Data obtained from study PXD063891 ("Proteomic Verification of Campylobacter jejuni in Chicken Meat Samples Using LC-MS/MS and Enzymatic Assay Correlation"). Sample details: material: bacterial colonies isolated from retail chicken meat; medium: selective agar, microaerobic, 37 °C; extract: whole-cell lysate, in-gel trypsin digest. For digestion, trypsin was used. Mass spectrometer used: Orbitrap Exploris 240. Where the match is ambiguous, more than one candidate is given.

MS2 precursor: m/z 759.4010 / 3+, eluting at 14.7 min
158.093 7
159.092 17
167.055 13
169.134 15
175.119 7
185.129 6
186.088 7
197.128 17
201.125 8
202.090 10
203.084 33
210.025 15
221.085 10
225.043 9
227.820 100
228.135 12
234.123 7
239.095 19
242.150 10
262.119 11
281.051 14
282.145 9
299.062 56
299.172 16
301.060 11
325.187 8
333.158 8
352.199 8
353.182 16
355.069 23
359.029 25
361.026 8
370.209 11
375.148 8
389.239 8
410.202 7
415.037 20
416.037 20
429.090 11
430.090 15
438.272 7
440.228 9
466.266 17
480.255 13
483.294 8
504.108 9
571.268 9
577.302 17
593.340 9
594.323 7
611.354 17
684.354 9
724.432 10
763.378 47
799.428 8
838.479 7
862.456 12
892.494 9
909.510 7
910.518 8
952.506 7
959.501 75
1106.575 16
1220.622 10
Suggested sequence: QGLALQINAFNFPVWGMLEK, confident
Modified residues: none | Elemental formula: C107H162N26O27S | Error: -0.5 ppm | Matched intensity: 45% | Residues the ladder does not order: Q1-G2, G16-M17, L18-K20
Interpreted peaks:
m/z 389.239: y3
m/z 577.302: y5
m/z 763.378: y6
m/z 862.456: y7
m/z 959.501: y8
m/z 480.255: y8++
m/z 1106.575: y9
m/z 1220.622: y10
m/z 684.354: y11++
m/z 186.088: b2
m/z 299.172: b3
m/z 370.209: b4
m/z 483.294: b5
m/z 611.354: b6
m/z 724.432: b7
m/z 838.479: b8
m/z 909.510: b9
m/z 282.145: b3-NH3
m/z 352.199: b4-H2O
m/z 353.182: b4-NH3
m/z 466.266: b5-NH3
m/z 593.340: b6-H2O
m/z 594.323: b6-NH3
m/z 892.494: b9-NH3
m/z 158.093: a2
m/z 242.150: GLA internal
m/z 333.158: NAF internal
m/z 375.148: WGM internal
m/z 440.228: PVWG internal
m/z 571.268: PVWGM internal
m/z 159.092: immonium W
m/z 910.518: b9 isotope